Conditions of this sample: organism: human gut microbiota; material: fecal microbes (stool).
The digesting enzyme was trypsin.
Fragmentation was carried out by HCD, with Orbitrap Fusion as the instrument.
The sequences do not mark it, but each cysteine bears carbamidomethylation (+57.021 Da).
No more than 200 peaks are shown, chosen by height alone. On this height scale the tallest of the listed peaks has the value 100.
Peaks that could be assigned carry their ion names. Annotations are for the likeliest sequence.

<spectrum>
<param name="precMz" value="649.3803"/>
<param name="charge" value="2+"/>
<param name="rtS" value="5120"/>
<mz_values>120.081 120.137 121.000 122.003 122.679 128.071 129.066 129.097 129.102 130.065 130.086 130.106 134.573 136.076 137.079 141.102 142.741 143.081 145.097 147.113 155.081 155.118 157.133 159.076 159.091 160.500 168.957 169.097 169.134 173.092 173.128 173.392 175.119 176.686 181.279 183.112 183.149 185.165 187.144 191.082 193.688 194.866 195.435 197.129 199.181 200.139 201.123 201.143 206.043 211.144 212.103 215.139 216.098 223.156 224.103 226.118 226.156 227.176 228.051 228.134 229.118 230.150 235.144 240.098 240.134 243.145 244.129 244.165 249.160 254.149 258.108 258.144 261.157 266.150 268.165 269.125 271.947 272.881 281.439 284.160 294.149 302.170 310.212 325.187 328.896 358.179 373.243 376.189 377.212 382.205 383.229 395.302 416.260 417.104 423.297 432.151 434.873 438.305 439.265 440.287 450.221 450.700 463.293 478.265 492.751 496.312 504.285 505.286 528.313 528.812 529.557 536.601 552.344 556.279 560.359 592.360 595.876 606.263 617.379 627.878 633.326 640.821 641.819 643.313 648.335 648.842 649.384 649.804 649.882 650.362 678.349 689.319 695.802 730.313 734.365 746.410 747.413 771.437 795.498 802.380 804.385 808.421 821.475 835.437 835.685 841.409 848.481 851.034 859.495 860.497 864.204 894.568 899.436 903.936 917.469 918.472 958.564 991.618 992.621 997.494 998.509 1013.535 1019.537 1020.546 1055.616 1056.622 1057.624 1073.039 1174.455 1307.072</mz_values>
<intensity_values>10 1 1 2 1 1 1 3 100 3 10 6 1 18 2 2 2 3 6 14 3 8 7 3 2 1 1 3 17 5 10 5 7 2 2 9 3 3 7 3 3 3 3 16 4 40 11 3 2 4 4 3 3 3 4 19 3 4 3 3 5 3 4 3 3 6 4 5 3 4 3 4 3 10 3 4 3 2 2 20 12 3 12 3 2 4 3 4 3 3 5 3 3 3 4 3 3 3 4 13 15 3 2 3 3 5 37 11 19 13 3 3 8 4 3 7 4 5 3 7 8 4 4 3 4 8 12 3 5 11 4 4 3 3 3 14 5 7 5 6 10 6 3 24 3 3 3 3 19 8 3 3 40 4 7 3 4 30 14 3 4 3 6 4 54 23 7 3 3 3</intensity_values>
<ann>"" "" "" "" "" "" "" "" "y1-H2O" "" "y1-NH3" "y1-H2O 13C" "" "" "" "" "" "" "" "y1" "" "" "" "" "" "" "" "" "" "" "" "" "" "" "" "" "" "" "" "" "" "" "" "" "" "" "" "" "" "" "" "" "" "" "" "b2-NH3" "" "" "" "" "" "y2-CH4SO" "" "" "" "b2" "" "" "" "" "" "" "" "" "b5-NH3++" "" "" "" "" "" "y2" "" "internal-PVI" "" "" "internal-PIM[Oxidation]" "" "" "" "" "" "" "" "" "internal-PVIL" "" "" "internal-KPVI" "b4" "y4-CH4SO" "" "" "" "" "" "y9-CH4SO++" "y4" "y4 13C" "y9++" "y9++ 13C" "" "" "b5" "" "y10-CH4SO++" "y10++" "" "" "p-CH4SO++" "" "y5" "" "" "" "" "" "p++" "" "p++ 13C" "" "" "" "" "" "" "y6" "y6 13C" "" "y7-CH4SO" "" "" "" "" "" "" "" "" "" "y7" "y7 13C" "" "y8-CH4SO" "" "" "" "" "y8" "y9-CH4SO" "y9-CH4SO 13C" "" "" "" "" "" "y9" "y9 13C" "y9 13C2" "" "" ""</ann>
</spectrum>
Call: [Carbamyl]-AKPVILEPIM[Oxidation]K
Certainty: 0.85
Lower-ranked matches: another sequence or form [0.15]
PTMs: carbamylation on the N-terminus and oxidation on M10 | Calculated monoisotopic mass: 1296.7475 Da | Precursor mass error: -1.2 ppm | Matched intensity: 45% | Observed mass: 1296.746 Da | Stretches of unproven order: P8-I9